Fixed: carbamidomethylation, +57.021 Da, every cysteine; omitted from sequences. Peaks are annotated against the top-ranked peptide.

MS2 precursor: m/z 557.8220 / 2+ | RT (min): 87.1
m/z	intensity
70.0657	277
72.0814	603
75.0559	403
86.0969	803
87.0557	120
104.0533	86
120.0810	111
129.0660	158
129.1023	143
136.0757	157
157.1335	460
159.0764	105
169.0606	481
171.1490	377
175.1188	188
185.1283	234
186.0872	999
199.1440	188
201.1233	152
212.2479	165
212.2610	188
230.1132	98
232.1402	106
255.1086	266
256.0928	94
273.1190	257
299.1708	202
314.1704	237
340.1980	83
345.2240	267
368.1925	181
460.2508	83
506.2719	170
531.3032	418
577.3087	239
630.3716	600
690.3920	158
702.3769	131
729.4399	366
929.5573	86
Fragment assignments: 175.12: y1; 345.22: y3; 531.30: y4; 630.37: y5; 729.44: y6; 929.56: y8; 186.09: b2; 273.12: b3; 169.06: b2-NH3; 255.11: b3-H2O; 256.09: b3-NH3; 368.19: b4-H2O; 171.15: internal VV-CO; 199.14: internal VV; 201.12: internal SL; 72.08: imm(V); 86.10: imm(L/I)
Proposed peptide: GQSLVVWGIR 99%
Modified residues: none | Molecular formula: C51H83N15O13 | Backbone bonds with an ion: 7 of 9 | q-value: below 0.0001 | Protein's organism: Cryptococcus neoformans | Stretches of unproven order: G1-Q2, G8-I9

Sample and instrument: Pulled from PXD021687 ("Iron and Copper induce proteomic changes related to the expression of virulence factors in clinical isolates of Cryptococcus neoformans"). The biological material was derived from Cryptococcus neoformans VNI. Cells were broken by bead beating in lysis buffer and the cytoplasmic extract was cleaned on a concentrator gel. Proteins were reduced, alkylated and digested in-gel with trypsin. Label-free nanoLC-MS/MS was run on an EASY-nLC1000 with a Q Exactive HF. Sample conditions: strain: clinical isolate 2807 (VNI); material: cytoplasmic protein extract of yeast cells; medium: minimal medium. Enzyme used for proteolysis: trypsin. The mass spectrometer was Q Exactive HF.